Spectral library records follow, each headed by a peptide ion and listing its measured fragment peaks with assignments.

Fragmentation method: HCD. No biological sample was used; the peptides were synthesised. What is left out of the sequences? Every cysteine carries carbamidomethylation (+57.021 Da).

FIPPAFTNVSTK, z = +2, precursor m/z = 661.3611
110.071	31%
120.081	100% "imm F"
129.102	58% "y1-H2O"
130.086	34% "y1-NH3"
136.076	46%
141.102	43% "PA-CO internal"
147.113	48% "y1"
169.097	50% "PA internal"
175.119	25%
183.149	30%
185.164	17%
195.113	17% "PP internal"
199.106	13%
227.101	15%
230.149	12% "y2-H2O"
233.165	89% "a2"
248.161	25% "y2"
261.158	13% "b2"
266.151	20% "PPA internal"
316.166	20% "PAF internal"
335.192	41% "y3"
413.220	17% "PPAF internal"
434.261	17% "y4"
482.759	72% "y9++"
512.234	18%
514.250	12%
531.284	78% "y10++"
548.304	26% "y5"
579.243	13%
611.290	17%
628.309	38% "PPAFTN internal"
630.324	29% "PAFTNV internal"
649.351	43% "y6"
699.387	23%
708.479	24%
727.378	26%
796.419	79% "y7"
867.456	79% "y8"
964.509	86% "y9"
1061.563	34% "y10"
Match confidence: firm

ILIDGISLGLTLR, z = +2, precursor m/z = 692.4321
110.071	73%
120.080	35%
129.102	28%
130.086	23%
136.075	33%
147.113	44%
158.091	15% "y1-NH3"
165.069	32%
173.127	12%
175.119	59% "y1"
178.077	12%
179.085	43%
183.149	16%
195.078	10%
197.127	13% "LT-H2O internal"
199.180	100% "a2"
201.122	26% "IS internal"
215.138	23% "LT internal"
223.156	11%
227.175	65% "b2"
229.118	17% "ID internal"
243.115	52%
258.145	13% "GIS internal"
286.138	31% "IDG internal"
372.224	11% "y3-NH3"
373.171	11% "DGIS internal"
389.255	11% "y3"
392.614	11%
396.185	21%
399.221	13% "LIDG internal"
429.236	13%
467.226	13%
559.357	32% "y5"
660.331	11%
737.414	13%
759.476	40% "y7"
929.579	45% "y9"
1044.600	52% "y10"
1046.601	13%
1157.681	33% "y11"
Match confidence: firm

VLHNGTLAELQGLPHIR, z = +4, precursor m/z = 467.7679
110.071	6% "imm H"
173.092	7% "AE-CO internal"
175.119	8% "y1"
197.128	5% "TL-H2O internal"
201.087	14% "AE internal"
215.139	8% "TL internal"
225.123	6%
242.150	11% "LQ internal"
261.661	21% "y4++"
288.203	5% "y2"
297.672	7%
299.171	11% "LQG internal"
314.171	6% "LAE internal"
345.208	7%
346.713	11% "y6++"
350.218	5% "b3"
353.182	6%
354.215	11%
401.738	17%
402.231	38% "y7-NH3++"
410.204	8%
410.743	10% "y7++"
425.263	5% "y3"
449.766	8%
505.250	5%
522.315	100% "y4"
522.801	11% "y9-H2O++"
531.804	9% "y9++"
549.314	5%
567.323	17% "y10++"
604.320	19% "b6-H2O"
622.331	30% "b6"
635.397	8% "y5"
692.420	54% "y6"
707.393	6%
717.403	10% "b7-H2O"
735.415	16% "b7"
806.451	8% "b8"
820.478	16% "y7"
935.495	10% "b9"
Match confidence: firm